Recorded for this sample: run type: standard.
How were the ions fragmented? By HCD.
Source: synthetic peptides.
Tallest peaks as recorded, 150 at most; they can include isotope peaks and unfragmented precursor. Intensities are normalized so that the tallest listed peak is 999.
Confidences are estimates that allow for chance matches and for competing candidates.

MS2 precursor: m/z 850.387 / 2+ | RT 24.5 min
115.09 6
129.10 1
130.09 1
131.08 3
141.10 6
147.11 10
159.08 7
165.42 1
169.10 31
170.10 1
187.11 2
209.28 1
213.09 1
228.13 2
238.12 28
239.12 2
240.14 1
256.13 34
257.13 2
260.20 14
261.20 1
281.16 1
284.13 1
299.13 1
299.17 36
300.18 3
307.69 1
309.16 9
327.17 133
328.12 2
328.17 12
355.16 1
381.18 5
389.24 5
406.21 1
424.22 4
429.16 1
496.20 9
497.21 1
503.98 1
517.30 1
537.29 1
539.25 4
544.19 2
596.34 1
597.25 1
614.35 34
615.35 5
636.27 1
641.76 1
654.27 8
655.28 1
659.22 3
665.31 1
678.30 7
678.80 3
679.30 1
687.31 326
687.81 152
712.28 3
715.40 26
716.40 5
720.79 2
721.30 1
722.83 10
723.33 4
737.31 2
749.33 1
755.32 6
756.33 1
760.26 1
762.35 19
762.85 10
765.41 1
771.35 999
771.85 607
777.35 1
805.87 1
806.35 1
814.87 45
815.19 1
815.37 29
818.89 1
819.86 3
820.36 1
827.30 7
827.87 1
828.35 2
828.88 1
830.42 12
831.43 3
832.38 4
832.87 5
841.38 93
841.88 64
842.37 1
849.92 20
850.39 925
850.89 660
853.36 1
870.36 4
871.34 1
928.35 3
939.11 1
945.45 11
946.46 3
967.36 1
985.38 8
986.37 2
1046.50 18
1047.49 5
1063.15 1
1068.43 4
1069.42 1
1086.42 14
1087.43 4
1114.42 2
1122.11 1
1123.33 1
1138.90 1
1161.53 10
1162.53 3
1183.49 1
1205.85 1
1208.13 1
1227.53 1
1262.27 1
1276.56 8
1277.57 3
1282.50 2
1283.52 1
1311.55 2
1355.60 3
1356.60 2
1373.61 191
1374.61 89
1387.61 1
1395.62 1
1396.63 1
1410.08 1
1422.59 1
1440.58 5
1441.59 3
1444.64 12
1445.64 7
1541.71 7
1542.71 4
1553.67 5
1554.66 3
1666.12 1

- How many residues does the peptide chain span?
  16 residues in total.

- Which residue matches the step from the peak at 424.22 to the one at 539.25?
  Gap: 115.03 | Match: aspartate (D) | Residue mass: 115.03

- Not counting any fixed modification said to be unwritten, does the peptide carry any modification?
  The answer is no.

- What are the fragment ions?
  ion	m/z
y_1	147.11
y_2	260.20
y_3	389.24
y_4	517.30
y_5	614.35
y_6	715.40
y_7	830.42
y_8	945.45
y_9	1046.50
y_10	1161.53
y_11	1276.56
y_12	1373.61
y_12^2+	687.31
y_13	1444.64
y_13^2+	722.83
y_14	1541.71
y_14^2+	771.35
y_15^2+	814.87
b_2	159.08
b_3	256.13
b_4	327.17
b_5	424.22
b_6	539.25
b_7	654.27
b_8	755.32
b_10	985.38
b_11	1086.42
b_14	1440.58
b_15	1553.67
y_1-H2O	129.10
y_1-NH3	130.09
y_5-H2O	596.34
y_12-H2O	1355.60
y_12-H2O^2+	678.30
y_14-H2O^2+	762.35
y_15-H2O^2+	805.87
y_15-NH3^2+	806.35
b_3-H2O	238.12
b_4-H2O	309.16
b_5-H2O	406.21
b_7-H2O	636.27
b_8-H2O	737.31
b_10-H2O	967.36
a_2	131.08
a_3	228.13
a_4	299.17
precursor-H2O^2+	841.38
precursor^2+	850.39
internal PA-CO	141.10
internal PA	169.10
internal PD	213.09
internal APD	284.13
internal PDD	328.12
internal PQE	355.16
internal PAPD	381.18
internal PDDT	429.16
internal PAPDD	496.20
internal PDDTD	544.19
internal PAPDDT	597.25
internal PDDTDD	659.22
internal PA M+1	170.10
b_3-H2O M+1	239.12
b_3 M+1	257.13
y_2 M+1	261.20
a_4 M+1	300.18
b_4 M+1	328.17
internal PAPDD M+1	497.21
y_5 M+1	615.35
b_7 M+1	655.28
y_12-H2O^2+ M+1	678.80
y_12^2+ M+1	687.81
y_6 M+1	716.40
y_13^2+ M+1	723.33
y_14-H2O^2+ M+1	762.85
y_14^2+ M+1	771.85
y_15^2+ M+1	815.37
y_7 M+1	831.43
precursor-H2O^2+ M+1	841.88
precursor^2+ M+1	850.89
y_8 M+1	946.46
b_10 M+1	986.37
b_11 M+1	1087.43
y_10 M+1	1162.53
y_11 M+1	1277.57
y_12-H2O M+1	1356.60
y_12 M+1	1374.61
b_14 M+1	1441.59
y_13 M+1	1445.64
y_14 M+1	1542.71
b_15 M+1	1554.66

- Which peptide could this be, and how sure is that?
  1. ASPAPDDTDDTPQELK - 99%